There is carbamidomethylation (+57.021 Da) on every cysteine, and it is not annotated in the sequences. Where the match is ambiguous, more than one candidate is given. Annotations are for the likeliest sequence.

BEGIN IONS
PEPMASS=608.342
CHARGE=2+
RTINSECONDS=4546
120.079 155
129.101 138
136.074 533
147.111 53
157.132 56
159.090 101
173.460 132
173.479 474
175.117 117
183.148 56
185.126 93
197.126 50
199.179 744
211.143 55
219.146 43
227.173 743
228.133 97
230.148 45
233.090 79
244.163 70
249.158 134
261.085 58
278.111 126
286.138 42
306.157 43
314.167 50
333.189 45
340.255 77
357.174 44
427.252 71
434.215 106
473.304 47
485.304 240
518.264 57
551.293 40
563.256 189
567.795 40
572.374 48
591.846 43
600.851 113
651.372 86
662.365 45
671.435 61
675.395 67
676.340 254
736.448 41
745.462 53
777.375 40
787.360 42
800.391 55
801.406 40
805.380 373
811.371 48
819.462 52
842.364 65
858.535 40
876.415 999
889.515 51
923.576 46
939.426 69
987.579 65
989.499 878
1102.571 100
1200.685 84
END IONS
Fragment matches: {"y1": 175.117, "y2": 306.157, "y3": 434.215, "y4": 563.256, "y5": 676.340, "y6": 805.380, "y7": 876.415, "y8": 989.499, "b2": 227.173, "b3": 340.255, "a2": 199.179, "int. IA-CO": 157.132, "int. IA": 185.126, "int. IAE": 314.167, "int. LIAE": 427.252}
Proposed peptide: ILIAELEQMR
Certainty: 0.99
Elemental formula: C53H94N14O16S; Explained intensity: 53%; Cleavages seen: 8 of 9; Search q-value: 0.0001; Precursor neutral mass: 1214.669 Da; Residues the ladder does not order: none
Probably mixed in: YNFVTPLTSMVVTKPK/3 at m/z 609.00, with y1 147.111, y2 244.163, b2 278.111, y4 473.304, y5 572.374, y6 671.435, y8 889.515, y11 1200.685

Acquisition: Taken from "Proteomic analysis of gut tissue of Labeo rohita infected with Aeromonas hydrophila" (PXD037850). In terms of species, the sample is from Labeo rohita. Sample conditions: material: intestine tissue; treatment: vehicle (PBS injection); time: 48 hours post infection. Protease used: trypsin. Recorded with HCD fragmentation (instrument: Orbitrap Fusion).